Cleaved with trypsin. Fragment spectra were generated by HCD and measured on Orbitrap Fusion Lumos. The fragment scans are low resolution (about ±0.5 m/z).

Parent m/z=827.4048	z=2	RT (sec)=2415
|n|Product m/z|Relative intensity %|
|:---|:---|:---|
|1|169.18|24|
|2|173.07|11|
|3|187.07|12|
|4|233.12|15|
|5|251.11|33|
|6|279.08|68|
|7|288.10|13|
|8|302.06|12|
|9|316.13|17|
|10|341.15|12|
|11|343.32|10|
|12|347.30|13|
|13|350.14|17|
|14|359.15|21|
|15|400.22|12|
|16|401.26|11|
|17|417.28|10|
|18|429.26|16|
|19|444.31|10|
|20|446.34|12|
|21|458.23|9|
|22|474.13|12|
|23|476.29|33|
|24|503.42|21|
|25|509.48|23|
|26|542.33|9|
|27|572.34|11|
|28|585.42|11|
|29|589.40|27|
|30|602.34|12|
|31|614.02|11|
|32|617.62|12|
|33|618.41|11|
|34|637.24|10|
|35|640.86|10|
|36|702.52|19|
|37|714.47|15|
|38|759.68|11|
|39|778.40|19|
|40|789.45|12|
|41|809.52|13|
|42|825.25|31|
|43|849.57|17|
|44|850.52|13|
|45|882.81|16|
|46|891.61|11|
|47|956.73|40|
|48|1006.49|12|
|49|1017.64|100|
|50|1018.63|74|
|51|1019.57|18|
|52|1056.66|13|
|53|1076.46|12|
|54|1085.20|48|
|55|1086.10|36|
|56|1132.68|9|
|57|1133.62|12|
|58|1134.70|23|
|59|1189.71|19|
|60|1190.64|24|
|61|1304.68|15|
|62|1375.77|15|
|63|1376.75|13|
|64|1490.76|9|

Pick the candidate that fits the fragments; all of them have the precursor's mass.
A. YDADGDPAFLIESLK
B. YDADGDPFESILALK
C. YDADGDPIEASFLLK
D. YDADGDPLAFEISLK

Best fit: A
A count of matched b and y ions gives 15 for A, 11 for B, 11 for C and 12 for D.

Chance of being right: 0.99
Matched peaks: 251.11 (a2), 279.08 (b2), 347.30 (y3), 350.14 (b3), 476.29 (y4), 509.48 (y9++), 572.34 (y5-NH3), 589.40 (y5), 637.24 (b6), 702.52 (y6), 849.57 (y7), 1017.64 (y9), 1018.63 (y9 isotope), 1132.68 (y10), 1189.71 (y11), 1304.68 (y12), 1375.77 (y13), 1376.75 (y13 isotope), 1490.76 (y14)